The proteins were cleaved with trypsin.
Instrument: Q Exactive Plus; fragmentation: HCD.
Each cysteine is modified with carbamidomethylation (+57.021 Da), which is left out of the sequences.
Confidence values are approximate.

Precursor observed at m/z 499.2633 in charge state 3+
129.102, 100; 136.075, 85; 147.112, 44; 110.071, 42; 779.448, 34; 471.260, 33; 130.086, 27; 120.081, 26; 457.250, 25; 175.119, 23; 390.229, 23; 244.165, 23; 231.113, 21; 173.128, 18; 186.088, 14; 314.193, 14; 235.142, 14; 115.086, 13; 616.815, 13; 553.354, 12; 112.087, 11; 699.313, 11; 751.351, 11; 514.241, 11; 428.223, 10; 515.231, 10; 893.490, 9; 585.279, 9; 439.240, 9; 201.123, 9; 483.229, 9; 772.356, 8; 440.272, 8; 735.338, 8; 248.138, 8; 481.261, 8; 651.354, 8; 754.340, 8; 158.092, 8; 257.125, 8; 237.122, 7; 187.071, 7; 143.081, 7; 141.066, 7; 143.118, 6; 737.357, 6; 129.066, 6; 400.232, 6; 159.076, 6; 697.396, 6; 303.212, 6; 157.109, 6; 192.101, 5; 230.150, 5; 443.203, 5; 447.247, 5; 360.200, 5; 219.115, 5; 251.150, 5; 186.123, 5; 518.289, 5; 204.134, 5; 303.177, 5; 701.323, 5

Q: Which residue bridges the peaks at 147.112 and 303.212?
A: It works out to 156.100, which fits arginine (R) (residue mass 156.101).

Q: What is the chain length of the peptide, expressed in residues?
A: Residues: 13.

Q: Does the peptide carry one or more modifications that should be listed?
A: The answer is no.

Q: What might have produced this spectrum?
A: QFANAANPEIHRK, high, 99%

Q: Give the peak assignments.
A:
110.07,Imm-H
112.09,Imm-R-NH3
120.08,Imm-F
129.10,y1-H2O
130.09,y1-NH3
147.11,y1
248.14,a2
257.13,int. ANA
303.21,y2
390.23,y6^2
440.27,y3
443.20,b4-H2O
447.25,y7^2
514.24,b5-H2O
518.29,y9^2
553.35,y4
585.28,b6-H2O
699.31,b7-H2O
779.45,y6
893.49,y7

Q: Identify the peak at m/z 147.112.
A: What appears at m/z 147.112 is y1, namely the last residue (K), charge 1+.

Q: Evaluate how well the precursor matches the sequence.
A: Expected m/z 499.2637; deviation -0.7 ppm.